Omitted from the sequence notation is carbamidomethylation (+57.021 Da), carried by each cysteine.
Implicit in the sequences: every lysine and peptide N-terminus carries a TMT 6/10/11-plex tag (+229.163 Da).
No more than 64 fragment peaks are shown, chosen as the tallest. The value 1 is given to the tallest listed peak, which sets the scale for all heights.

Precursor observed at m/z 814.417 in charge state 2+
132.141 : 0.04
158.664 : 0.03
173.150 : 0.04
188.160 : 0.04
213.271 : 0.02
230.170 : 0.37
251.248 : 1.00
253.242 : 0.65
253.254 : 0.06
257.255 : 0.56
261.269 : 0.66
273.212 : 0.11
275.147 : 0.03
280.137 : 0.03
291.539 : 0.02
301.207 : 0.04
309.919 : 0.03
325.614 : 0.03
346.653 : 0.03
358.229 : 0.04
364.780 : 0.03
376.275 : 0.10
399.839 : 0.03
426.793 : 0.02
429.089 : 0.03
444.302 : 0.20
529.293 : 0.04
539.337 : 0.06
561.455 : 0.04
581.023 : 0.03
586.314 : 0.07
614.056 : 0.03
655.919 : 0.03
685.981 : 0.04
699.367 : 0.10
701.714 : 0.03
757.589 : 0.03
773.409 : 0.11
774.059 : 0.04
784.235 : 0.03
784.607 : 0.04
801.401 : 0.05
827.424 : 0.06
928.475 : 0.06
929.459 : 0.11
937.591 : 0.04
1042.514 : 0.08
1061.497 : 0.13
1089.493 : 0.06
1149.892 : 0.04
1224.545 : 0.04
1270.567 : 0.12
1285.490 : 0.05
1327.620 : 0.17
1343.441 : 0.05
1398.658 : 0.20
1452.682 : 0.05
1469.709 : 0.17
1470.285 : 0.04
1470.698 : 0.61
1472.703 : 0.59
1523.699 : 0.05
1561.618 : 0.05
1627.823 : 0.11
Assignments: 376.275 y1 | 539.337 y2 | 699.367 y3 | 827.424 y4 | 928.475 y5 | 1042.514 y7 | 1327.620 y12 | 301.207 b1 | 358.229 b2 | 529.293 b5 | 586.314 b6 | 801.401 b9 | 929.459 b10 | 1089.493 b11 | 273.212 a1 | 773.409 a9 | 1061.497 a11 | 1627.823 precursor | 230.170 cleaved tag
Hits:
1) AGGGGGGGTQCYK	probable
Modifications: only the fixed ones
Backbone bonds with an ion: 9 of 12
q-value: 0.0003
Species: Mytilus galloprovincialis
Measured neutral mass: 1626.819 Da
Order not fixed by the main ion series: none

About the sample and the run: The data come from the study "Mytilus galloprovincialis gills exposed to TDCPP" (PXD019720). This sample is of Mytilus galloprovincialis origin. Digest: trypsin. The mass spectrometer used for acquisition was LTQ Orbitrap Elite.